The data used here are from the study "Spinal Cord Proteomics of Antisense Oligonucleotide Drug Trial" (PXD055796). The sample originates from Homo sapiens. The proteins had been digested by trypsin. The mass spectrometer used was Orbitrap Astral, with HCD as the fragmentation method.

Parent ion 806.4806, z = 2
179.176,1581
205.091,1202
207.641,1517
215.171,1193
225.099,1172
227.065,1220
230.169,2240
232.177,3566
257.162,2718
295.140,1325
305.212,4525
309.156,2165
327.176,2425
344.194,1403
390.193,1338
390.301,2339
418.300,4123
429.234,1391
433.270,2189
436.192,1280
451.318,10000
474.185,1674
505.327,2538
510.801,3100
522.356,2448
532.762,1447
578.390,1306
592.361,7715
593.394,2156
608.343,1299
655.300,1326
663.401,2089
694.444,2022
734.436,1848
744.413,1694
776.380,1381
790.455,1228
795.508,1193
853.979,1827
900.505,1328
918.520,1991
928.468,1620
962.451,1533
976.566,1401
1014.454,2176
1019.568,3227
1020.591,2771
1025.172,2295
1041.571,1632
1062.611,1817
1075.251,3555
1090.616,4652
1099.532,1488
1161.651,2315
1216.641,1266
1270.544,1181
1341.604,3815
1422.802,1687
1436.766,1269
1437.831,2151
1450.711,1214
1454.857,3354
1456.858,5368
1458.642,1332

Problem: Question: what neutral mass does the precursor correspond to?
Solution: It comes to 1610.947 Da, via (m/z − 1.00728) × 2.

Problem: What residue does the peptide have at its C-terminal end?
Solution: K (lysine).

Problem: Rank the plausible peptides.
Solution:
1. [+304.2071]-LSSPTQTAAK[+304.2071] (very high)

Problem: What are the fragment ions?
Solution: 451.318 y1 | 592.361 b3 | 1090.616 b8 | 305.212 intact tag | 418.300 b1 | 1019.568 b7 | 510.801 y7++ | 1020.591 y7 | 505.327 b2 | 522.356 y2 | 390.301 a1 | 1161.651 b9 | 593.394 y3 | 694.444 y4 | 918.520 b6 | 1062.611 a8 | 900.505 b6-H2O | 790.455 b5

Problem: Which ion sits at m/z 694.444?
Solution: At m/z 694.444: y4, corresponding to the last 4 residues (TAAK), charge 1+.

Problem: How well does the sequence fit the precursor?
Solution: The theoretical value, m/z 806.4817, yields a relative error of -1.4 ppm.